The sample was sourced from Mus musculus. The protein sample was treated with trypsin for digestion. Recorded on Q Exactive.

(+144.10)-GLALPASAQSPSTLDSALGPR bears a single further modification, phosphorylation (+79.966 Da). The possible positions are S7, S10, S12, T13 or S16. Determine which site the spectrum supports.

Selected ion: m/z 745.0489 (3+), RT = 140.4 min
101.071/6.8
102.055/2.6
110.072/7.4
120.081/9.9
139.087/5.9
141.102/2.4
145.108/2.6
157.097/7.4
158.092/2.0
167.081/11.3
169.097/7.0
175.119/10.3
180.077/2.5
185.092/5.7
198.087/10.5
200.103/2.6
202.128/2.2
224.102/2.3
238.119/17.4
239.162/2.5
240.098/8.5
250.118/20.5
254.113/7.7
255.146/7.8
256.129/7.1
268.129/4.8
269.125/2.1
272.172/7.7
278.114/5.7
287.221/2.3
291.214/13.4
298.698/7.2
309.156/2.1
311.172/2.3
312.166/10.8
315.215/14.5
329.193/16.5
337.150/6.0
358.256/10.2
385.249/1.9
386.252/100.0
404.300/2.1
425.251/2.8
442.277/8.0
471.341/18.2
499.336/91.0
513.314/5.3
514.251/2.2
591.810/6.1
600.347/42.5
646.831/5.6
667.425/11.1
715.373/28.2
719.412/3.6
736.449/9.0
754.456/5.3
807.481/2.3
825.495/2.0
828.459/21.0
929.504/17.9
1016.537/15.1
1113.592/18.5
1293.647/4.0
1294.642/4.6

The ions y10 at 1016.537 and y11 at 1113.592 fit S10 and not S12. b7 at 754.456 and b8 at 825.495 can be matched with the modification on S10, but not with it on S7. A fit to y9 at 929.504, y10 at 1016.537 and y11 at 1113.592 is obtained with S10 and not with T13. S10 carries the modification: (+144.10)-GLALPASAQS(+79.97)PSTLDSALGPR.

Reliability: 0.99
Assigned peaks:
  175.119 y1
  272.172 y2
  329.193 y3
  442.277 y4
  513.314 y5
  600.347 y6
  715.373 y7
  828.459 y8
  929.504 y9
  1016.537 y10
  1113.592 y11
  202.128 b1
  315.215 b2
  386.252 b3
  499.336 b4
  667.425 b6
  754.456 b7
  825.495 b8
  158.092 y1-NH3
  255.146 y2-NH3
  312.166 y3-NH3
  425.251 y4-NH3
  591.810 y12-H3PO4^2+
  736.449 b7-H2O
  807.481 b8-H2O
  287.221 a2
  358.256 a3
  471.341 a4
  141.102 int PA-CO
  157.097 int PS-CO
  167.081 int PS-H2O
  169.097 int PA
  185.092 int PS
  200.103 int AQ
  238.119 int PAS-H2O
  256.129 int PAS
  514.251 int PSTLD
  101.071 immonium Q
  145.108 intact tag